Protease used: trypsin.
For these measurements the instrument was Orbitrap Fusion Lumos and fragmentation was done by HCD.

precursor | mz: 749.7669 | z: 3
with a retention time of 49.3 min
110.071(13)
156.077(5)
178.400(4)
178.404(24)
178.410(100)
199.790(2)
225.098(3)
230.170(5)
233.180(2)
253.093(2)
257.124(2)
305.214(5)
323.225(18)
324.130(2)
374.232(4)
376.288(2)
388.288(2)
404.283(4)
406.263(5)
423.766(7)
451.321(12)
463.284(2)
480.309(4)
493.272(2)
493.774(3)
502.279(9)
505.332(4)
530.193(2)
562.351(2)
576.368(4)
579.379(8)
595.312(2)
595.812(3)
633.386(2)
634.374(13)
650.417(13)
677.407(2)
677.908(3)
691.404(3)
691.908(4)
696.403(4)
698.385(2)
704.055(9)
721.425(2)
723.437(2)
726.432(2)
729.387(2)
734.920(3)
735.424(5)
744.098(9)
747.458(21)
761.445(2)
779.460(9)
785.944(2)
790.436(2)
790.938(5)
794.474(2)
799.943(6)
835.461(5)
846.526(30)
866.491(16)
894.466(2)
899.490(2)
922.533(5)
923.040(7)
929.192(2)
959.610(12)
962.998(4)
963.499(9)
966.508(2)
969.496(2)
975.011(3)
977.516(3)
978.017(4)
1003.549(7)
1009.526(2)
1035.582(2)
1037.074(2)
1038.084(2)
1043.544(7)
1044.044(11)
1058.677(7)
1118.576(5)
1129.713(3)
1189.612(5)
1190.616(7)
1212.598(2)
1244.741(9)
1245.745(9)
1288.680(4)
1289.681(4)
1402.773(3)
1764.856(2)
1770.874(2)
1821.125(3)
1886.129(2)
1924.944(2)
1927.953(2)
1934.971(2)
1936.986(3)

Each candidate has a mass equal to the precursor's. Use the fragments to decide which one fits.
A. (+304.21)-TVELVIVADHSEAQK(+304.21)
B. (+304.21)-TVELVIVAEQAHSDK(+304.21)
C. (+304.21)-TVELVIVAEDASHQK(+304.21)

Answer: A, (+304.21)-TVELVIVADHSEAQK(+304.21). How many b and y ions match? 22 for A, 14 for B and 14 for C.

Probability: 99%
Identified fragments: {"110.071": "H immonium", "305.214": "tag ion", "324.130": "internal ADH", "406.263": "b1", "451.321": "y1", "493.272": "y6-18^2", "502.279": "y6^2", "505.332": "b2", "562.351": "y2-17", "579.379": "y2", "595.312": "y8^2", "595.812": "y8^2 iso1", "633.386": "y3-17", "634.374": "b3", "650.417": "y3", "691.404": "b10^2", "691.908": "b10^2 iso1", "734.920": "b11^2", "735.424": "b11^2 iso1", "744.098": "parent-17^3", "747.458": "b4", "761.445": "y4-18", "779.460": "y4", "790.436": "b12-18^2", "846.526": "b5", "866.491": "y5", "959.610": "b6", "1003.549": "y6", "1058.677": "b7", "1118.576": "y7", "1129.713": "b8", "1189.612": "y8", "1190.616": "y8 iso1", "1244.741": "b9", "1245.745": "b9 iso1", "1288.680": "y9", "1289.681": "y9 iso1"}